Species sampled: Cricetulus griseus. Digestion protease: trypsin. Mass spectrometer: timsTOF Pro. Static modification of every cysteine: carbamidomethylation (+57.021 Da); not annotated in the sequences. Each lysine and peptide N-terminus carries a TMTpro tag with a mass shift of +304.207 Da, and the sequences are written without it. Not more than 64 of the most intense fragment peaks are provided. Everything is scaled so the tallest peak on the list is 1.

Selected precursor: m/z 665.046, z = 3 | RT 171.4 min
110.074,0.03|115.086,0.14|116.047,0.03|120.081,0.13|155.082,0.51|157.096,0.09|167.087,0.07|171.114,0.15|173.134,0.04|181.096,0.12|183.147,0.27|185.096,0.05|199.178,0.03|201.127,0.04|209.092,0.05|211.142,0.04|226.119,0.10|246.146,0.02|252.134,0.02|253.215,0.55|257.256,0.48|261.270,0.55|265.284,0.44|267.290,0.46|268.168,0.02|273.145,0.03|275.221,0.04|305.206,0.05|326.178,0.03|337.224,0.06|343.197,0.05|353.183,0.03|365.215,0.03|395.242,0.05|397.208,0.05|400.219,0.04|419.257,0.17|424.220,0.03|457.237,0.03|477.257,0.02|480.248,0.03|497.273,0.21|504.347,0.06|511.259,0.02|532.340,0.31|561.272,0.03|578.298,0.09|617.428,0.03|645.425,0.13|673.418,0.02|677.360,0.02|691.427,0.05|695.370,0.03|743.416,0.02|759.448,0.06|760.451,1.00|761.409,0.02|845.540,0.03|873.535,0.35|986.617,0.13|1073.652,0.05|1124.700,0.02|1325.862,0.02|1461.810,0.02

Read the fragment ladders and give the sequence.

A precursor at m/z 665.046 with charge 3+ means a neutral mass of 1992.116 Da.

Start at 19.018 (water plus a proton) and follow the y series from the C-terminus:
y2 246.146: +227.128 = maybe A + R, or L/I + N, or Q + V; order not shown
y3 343.197: +97.051 = P
y4 400.219: +57.022 = G
y5 497.273: +97.054 = P
y7 695.370: +198.097 = maybe P + T; order not shown
MH+ exceeds the last y ion by 1297.75, corresponding to an open gap

b series, reading in from the N-terminus, initial value a proton (1.007):
b1 419.257: +418.250 = N with the terminal +304.21
b2 532.340: +113.083 = L/I
b3 645.425: +113.085 = L/I
b4 760.451: +115.026 = D
b5 873.535: +113.084 = L/I
b6 986.617: +113.082 = L/I
b7 1073.652: +87.035 = S

Across the two ladders, b 1073.652 to the complement of y 695.370: 225.11 = maybe P + Q; order not shown

From these steps alone: NLLDLLS[225.11][198.097]PGP[227.128]. Read L as L or I.

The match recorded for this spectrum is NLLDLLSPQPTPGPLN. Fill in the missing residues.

225.11 = PQ (calculated 225.111)
198.097 = PT (calculated 198.100)
227.128 = LN (calculated 227.127)
The whole peptide comes to 1992.122 Da, against 1992.116 measured.

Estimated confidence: confident
Marked peaks:
246.146 → y2
252.134 → internal PGP
343.197 → y3
353.183 → internal PTPG
365.215 → internal PGPL
400.219 → y4
419.257 → b1
424.220 → internal PQPT
480.248 → y5-NH3
497.273 → y5
504.347 → a2
532.340 → b2
617.428 → a3
645.425 → b3
677.360 → y7-H2O
695.370 → y7
760.451 → b4
845.540 → a5
873.535 → b5
986.617 → b6
1073.652 → b7